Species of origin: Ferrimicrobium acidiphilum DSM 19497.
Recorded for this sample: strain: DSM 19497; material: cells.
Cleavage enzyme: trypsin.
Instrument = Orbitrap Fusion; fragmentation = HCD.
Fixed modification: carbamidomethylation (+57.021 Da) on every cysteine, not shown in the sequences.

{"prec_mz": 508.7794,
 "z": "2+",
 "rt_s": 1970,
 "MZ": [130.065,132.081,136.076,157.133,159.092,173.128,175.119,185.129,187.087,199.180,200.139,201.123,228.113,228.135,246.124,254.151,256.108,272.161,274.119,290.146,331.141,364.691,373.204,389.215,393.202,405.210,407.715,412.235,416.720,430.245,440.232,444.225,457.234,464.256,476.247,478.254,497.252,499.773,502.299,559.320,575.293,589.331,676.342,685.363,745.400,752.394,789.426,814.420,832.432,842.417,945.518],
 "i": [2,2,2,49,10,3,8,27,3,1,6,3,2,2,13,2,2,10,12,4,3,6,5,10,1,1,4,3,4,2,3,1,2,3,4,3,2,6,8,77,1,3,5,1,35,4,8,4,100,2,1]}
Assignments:
175.119  y1+
290.146  y2+
389.215  y3+
502.299  y4+
559.320  y5+
745.400  y6+
373.204  y6++
832.432  y7+
416.720  y7++
945.518  y8+
185.129  b2+
272.161  b3+
364.691  y6-NH3++
814.420  y7-H2O+
407.715  y7-H2O++
464.256  y8-H2O++
254.151  b3-H2O+
440.232  b4-H2O+
497.252  b5-H2O+
157.133  a2+
499.773  prec-H2O++
246.124  int SW-CO
256.108  int SW-H2O
274.119  int SW
331.141  int SWG
444.225  int LSWG
159.092  imm. W
First choice: ALSWGLVDR, almost certain, 99%
PTMs: none; Theoretical neutral mass: 1015.5451 Da; Mass error: -0.8 ppm; Explained intensity: 86%; Bond coverage: 8 of 8; Source protein: enoyl-CoA hydratase (echA82, A0A0D8FW71); Species: Ferrimicrobium acidiphilum
Likely also present: SLSVGGTAVYLATER (3+), giving b2+ 201.123, y3+ 405.210, y4+ 476.247, y5+ 589.331, y6+ 752.394